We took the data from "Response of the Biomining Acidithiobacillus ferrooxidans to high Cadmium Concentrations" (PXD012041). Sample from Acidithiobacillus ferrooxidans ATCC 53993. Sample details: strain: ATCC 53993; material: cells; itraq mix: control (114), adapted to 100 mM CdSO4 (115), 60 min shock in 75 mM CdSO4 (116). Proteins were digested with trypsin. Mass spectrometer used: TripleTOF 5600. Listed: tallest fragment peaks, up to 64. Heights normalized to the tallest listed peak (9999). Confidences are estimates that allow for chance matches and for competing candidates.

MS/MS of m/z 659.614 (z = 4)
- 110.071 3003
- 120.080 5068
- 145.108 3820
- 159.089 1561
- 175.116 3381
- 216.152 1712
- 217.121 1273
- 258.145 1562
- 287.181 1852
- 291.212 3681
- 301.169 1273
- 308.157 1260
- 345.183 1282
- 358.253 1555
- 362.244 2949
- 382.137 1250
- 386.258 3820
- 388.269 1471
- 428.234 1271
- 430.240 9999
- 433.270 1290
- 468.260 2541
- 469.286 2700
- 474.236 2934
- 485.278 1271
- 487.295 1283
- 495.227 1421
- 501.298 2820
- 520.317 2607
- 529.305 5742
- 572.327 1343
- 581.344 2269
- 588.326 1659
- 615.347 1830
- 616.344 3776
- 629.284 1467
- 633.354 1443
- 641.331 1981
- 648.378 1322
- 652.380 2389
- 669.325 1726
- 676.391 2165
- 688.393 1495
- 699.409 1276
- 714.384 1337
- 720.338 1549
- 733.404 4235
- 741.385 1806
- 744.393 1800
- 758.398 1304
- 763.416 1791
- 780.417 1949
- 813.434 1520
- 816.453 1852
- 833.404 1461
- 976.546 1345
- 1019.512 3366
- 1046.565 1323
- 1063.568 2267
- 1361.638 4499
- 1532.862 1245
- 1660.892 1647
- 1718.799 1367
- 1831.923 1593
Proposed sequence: [iTRAQ4plex]-VADVFGLEQISRLPGEQAIGHVR
Certainty: very high, 99%
Runners-up: none found
Monoisotopic mass: 2634.4364 Da
Bond coverage: 11 of 22
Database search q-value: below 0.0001
Species: Acidithiobacillus ferrooxidans
Precursor neutral mass: 2634.427 Da
Order not shown by the fragments: V1-D3, L7-E8, I10-L13, P14-Q17, G20-V22
Peaks accounted for: 110.071 = imm H, 120.080 = imm F, 145.108 = tag ion, 175.116 = y1, 430.240 = b3, 468.260 = y4, 485.278 = internal QISR, 529.305 = b4, 581.344 = y5, 648.378 = a5, 652.380 = y6, 676.391 = b5, 733.404 = b6, 763.416 = y7-NH3, 1019.512 = b18-NH3^2+, 1063.568 = y10, 1532.862 = y14, 1660.892 = y15